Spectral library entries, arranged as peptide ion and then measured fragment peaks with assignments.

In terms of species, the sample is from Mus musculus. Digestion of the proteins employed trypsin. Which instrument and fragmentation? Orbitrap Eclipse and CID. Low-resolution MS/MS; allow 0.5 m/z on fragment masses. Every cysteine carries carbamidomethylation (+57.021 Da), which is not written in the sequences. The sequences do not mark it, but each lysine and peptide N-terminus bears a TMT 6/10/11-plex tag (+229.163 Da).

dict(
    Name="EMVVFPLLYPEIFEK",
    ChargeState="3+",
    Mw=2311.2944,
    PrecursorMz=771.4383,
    ms2={
    340.18: 38,
    376.30: (116, "y1"),
    466.86: (121, "b6^2"),
    487.27: (75, "y2-H2O"),
    496.33: (509, "y6^2"),
    505.42: (188, "y2"),
    506.37: (35, "y2 M+1"),
    523.14: (179, "b7^2"),
    523.68: 144,
    577.99: (249, "y7^2"),
    579.27: 47,
    579.98: (1000, "b8^2"),
    596.99: 32,
    616.35: 47,
    634.43: (95, "y8^2 or y3-H2O"),
    652.39: (385, "y3"),
    653.47: (98, "y3 M+1"),
    661.23: (407, "b9^2"),
    661.89: 293,
    686.24: 48,
    688.36: (65, "b4"),
    695.18: 31,
    702.75: 41,
    705.42: 52,
    708.96: 31,
    710.02: (52, "b10^2"),
    717.35: 43,
    727.34: 66,
    731.17: 50,
    731.82: 38,
    734.89: 93,
    739.60: (131, "y10^2"),
    740.48: 50,
    743.19: 57,
    744.74: 53,
    749.20: 63,
    753.29: 379,
    754.23: 38,
    754.74: 48,
    762.34: 43,
    765.40: 34,
    789.45: 79,
    793.23: 35,
    831.18: (438, "b12^2"),
    835.46: (175, "b5"),
    836.40: (45, "b5 M+1"),
    892.44: 44,
    894.67: 40,
    904.47: (138, "b13^2 or a6"),
    905.11: 92,
    968.87: 46,
    969.43: 36,
    973.66: 34,
    990.54: 40,
    991.55: (714, "y6"),
    992.56: (247, "y6 M+1"),
    1045.58: (142, "b7"),
    1046.63: (50, "b7 M+1"),
    1154.63: (157, "y7"),
    1155.61: (65, "y7 M+1"),
    1158.70: (211, "b8"),
    1159.64: (91, "b8 M+1"),
    1321.80: (396, "b9"),
    1322.83: (170, "b9 M+1")
}
)
Reliability: 99%

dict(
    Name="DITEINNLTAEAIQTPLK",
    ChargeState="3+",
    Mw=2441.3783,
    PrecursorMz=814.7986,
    ms2={
    355.12: 15,
    376.39: (42, "y1"),
    455.94: 17,
    489.40: 15,
    569.80: 15,
    571.95: 49,
    585.39: 15,
    586.40: (489, "y3"),
    587.46: (128, "y3 M+1"),
    588.61: 20,
    613.46: 20,
    622.53: (76, "b9^2"),
    649.14: (123, "b10-H2O^2"),
    651.35: 14,
    652.72: 17,
    657.90: (21, "b10^2"),
    669.44: 15,
    687.46: (160, "y4"),
    688.46: 62,
    713.49: (24, "b11-H2O^2"),
    714.45: 26,
    722.60: (216, "b11^2"),
    732.56: 18,
    733.81: 15,
    740.12: 16,
    749.17: 32,
    749.98: 14,
    758.17: (323, "b12^2"),
    775.49: 15,
    779.21: 22,
    780.44: 28,
    782.56: 112,
    785.02: 20,
    788.12: 39,
    789.93: 20,
    791.91: 15,
    794.46: 17,
    797.15: 139,
    797.86: 21,
    798.52: (79, "y5-NH3"),
    799.53: (46, "y5-NH3 M+1"),
    801.41: (51, "b5"),
    803.34: 221,
    878.37: 19,
    878.97: 18,
    907.65: 16,
    910.59: (26, "y6-H2O"),
    911.42: (18, "y6-H2O M+1"),
    919.83: 32,
    920.60: 75,
    929.31: (1000, "b15^2"),
    930.64: 49,
    931.51: 18,
    1026.01: 31,
    1029.55: (16, "b7"),
    1142.66: (60, "b8"),
    1143.64: (39, "b8 M+1"),
    1144.68: 22,
    1243.75: (30, "b9"),
    1244.76: (19, "b9 M+1"),
    1314.76: (15, "b10"),
    1514.85: (16, "b12"),
    1515.98: (19, "b12 M+1"),
    1627.84: 15
}
)
Reliability: 99%

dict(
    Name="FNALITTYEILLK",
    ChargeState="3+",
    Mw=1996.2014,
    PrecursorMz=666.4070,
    ms2={
    376.31: (454, "y1"),
    377.59: 52,
    471.37: 45,
    486.98: 45,
    489.43: (381, "y2"),
    490.40: (38, "y2 M+1"),
    508.40: 71,
    553.35: 37,
    564.24: 42,
    568.12: 47,
    568.75: 45,
    575.93: 53,
    577.34: 40,
    578.17: 39,
    584.53: 34,
    585.95: 42,
    587.36: 34,
    589.83: 31,
    594.18: 38,
    595.30: 266,
    599.13: 32,
    600.09: 39,
    600.79: 41,
    602.45: (124, "y3"),
    603.15: 32,
    603.88: 65,
    607.03: 53,
    607.97: 46,
    609.58: 42,
    612.13: 31,
    613.60: 45,
    620.00: 44,
    621.22: 70,
    622.25: 96,
    626.55: 45,
    627.87: 44,
    629.05: 38,
    630.27: 174,
    633.19: 42,
    634.10: 45,
    634.88: 39,
    636.10: 101,
    637.17: 42,
    638.26: 398,
    639.56: 81,
    641.95: (227, "b9^2"),
    643.29: 40,
    644.68: 72,
    646.97: 37,
    648.32: 1000,
    649.70: 131,
    651.18: 40,
    657.19: 104,
    684.16: 85,
    684.93: 34,
    698.28: (279, "b10^2"),
    698.76: 221,
    754.23: 37,
    755.16: (934, "b11^2"),
    765.41: 35,
    788.31: 31,
    811.36: 542,
    811.94: (357, "b12^2"),
    813.07: 33
}
)
Reliability: 95%